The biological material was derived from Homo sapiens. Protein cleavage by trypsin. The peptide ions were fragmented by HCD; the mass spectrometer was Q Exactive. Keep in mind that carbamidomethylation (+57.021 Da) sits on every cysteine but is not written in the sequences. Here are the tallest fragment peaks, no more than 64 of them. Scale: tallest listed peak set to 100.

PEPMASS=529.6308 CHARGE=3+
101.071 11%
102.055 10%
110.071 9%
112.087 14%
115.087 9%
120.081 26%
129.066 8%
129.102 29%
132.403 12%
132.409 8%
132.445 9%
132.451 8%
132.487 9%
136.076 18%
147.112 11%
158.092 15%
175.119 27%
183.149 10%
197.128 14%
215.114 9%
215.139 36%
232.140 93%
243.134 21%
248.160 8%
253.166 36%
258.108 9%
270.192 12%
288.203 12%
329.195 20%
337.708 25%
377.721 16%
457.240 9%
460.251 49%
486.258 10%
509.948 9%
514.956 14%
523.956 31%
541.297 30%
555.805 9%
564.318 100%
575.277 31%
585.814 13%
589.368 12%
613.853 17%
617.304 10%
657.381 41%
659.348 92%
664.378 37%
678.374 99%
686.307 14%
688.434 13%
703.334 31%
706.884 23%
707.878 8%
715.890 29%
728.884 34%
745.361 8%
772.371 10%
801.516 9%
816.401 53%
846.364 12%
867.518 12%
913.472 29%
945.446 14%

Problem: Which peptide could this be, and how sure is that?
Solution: LRFTRPLQDVEGR
Reliability: 0.99

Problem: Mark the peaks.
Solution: imm. Q (101.071), imm. E (102.055), imm. R-NH3 (112.087), imm. F (120.081), y1-NH3 (158.092), y1 (175.119), y2-NH3 (215.114), y2 (232.140), b2-NH3 (253.166), b2 (270.192), b5-NH3²⁺ (329.195), b5²⁺ (337.708), b6-NH3²⁺ (377.721), y8²⁺ (457.240), y4 (460.251), parent-NH3³⁺ (523.956), b9-NH3²⁺ (555.805), b9²⁺ (564.318), y5 (575.277), y10²⁺ (585.814), b10²⁺ (613.853), b5-NH3 (657.381), y11²⁺ (659.348), b11²⁺ (678.374), y6-NH3 (686.307), y6 (703.334), b12²⁺ (706.884), y12-NH3²⁺ (728.884), b7-NH3 (867.518), y8 (913.472)

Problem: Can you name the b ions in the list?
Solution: b2, b5, b9, b10, b11 and b12.

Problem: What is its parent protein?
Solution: Obscurin-like protein 1 (OBSL1, O75147), residues 341 to 353.

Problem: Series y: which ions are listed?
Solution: y1, y2, y4, y5, y6, y8, y10 and y11.

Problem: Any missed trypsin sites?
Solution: 1 found, after R2.